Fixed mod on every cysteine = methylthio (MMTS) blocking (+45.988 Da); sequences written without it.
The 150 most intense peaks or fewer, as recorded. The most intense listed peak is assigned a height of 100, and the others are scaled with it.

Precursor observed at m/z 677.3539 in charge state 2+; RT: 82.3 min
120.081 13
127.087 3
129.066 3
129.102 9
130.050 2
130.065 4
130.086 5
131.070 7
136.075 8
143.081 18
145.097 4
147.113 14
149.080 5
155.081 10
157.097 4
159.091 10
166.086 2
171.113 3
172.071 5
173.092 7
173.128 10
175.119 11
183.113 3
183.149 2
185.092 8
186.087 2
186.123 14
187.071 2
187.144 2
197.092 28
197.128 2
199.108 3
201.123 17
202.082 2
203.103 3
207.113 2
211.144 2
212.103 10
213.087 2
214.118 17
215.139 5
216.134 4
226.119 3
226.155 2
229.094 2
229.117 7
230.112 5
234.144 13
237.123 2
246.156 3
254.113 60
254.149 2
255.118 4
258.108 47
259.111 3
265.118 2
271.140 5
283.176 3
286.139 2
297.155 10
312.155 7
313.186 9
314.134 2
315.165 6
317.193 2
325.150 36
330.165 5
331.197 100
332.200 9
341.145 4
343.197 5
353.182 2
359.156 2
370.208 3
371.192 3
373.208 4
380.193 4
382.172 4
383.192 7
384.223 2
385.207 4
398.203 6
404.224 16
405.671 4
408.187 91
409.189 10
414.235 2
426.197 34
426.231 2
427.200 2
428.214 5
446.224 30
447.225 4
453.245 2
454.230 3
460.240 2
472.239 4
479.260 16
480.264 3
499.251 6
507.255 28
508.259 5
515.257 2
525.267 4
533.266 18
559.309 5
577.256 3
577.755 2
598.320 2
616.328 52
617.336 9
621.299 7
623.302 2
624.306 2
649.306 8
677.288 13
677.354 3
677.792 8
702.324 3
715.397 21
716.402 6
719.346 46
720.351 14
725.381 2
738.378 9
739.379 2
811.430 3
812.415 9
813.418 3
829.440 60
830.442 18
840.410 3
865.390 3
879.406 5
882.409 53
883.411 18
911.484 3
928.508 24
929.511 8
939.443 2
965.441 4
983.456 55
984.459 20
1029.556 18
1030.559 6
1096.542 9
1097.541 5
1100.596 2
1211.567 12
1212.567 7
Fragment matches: no ion series assigned
First choice: none found
Observed mass: 1352.693 Da

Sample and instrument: The biological material was derived from Marchantia polymorpha. Proteins were digested with trypsin. Mass spectrometer: Orbitrap Exploris 480. Fragmentation method: HCD.